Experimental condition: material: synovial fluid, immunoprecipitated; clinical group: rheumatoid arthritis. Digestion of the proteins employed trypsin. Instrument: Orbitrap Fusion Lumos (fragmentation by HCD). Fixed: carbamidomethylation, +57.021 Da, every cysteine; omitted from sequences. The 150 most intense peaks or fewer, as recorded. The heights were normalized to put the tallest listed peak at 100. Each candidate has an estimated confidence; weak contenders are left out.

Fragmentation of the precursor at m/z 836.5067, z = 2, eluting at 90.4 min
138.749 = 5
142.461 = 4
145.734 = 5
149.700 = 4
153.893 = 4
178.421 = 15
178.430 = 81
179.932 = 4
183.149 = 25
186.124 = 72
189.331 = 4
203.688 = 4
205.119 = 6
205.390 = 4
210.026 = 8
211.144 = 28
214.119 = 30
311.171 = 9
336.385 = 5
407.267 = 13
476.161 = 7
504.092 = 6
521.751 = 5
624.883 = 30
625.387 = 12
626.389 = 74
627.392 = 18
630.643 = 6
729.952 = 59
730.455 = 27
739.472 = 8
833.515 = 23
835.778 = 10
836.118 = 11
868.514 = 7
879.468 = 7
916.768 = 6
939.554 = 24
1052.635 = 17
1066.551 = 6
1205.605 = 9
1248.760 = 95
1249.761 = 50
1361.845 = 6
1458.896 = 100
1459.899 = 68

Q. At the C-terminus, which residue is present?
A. V = valine.

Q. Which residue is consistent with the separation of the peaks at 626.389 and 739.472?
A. The gap is 113.083, which matches leucine or isoleucine (L/I), residue mass 113.084.

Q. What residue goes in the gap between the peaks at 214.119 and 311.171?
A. With a residue mass of 97.053, proline (P) matches the gap of 97.052.

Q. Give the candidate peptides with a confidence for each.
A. NVPLPVIAELPPKVSV
Confidence in the match: secure, 99%

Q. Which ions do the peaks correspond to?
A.
183.149	PL-CO internal
186.124	a2+
205.119	y2+
211.144	PL internal
214.119	b2+
311.171	b3+
407.267	VPLP internal
624.883	y12++
625.387	y12++ M+1
626.389	y6+
627.392	y6+ M+1
729.952	y14++
730.455	y14++ M+1
739.472	y7+
868.514	y8+
939.554	y9+
1052.635	y10+
1248.760	y12+
1249.761	y12+ M+1
1361.845	y13+
1458.896	y14+
1459.899	y14+ M+1

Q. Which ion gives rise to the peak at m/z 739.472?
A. m/z 739.472 is identified as y7+, representing the last 7 residues (LPPKVSV), charge 1+.

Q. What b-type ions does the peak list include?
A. b2 and b3.